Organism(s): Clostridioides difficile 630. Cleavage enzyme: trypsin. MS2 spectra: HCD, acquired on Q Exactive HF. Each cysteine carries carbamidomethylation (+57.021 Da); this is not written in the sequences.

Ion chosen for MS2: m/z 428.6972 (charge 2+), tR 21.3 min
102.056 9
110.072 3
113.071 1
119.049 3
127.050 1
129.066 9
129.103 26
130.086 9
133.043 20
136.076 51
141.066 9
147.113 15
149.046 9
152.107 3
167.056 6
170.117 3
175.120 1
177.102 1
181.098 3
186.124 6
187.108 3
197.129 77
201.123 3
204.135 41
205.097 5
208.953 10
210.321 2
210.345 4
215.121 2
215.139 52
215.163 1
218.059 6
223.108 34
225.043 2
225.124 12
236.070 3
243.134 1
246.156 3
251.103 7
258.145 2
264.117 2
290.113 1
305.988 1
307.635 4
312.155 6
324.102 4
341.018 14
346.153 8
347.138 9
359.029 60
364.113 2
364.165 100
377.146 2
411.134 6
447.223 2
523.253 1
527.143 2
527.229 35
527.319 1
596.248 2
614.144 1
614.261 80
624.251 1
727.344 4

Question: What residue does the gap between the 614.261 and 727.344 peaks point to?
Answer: Peak-to-peak difference 113.083; matches leucine or isoleucine (L/I), residue mass 113.084.

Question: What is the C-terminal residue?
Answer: Lysine, K.

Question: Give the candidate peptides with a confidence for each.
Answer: ELSYCGK (near certain, 99%)

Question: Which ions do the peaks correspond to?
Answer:
y3 364.165
y5 614.261
a2 215.139
immonium Y 136.076
y2 204.135
y4 527.229
internal-SY-CO 223.108
y1-H2O 129.103
immonium C(cam) 133.043
y1 147.113
b2-H2O 225.124
y1-NH3 130.086
y3-NH3 347.138
a1 102.056
y3-H2O 346.153
internal-SY 251.103
b3-H2O 312.155
y2-H2O 186.124
internal-SYC 411.134
internal-CG 218.059
internal-YC 324.102
y5²⁺ 307.635
y6 727.344
internal-LS 201.123
y2-NH3 187.108
y5-H2O 596.248
y4²⁺ 264.117
b2 243.134

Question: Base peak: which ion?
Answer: Identity of m/z 364.165: y3 - the last 3 residues (CGK), charge 1+.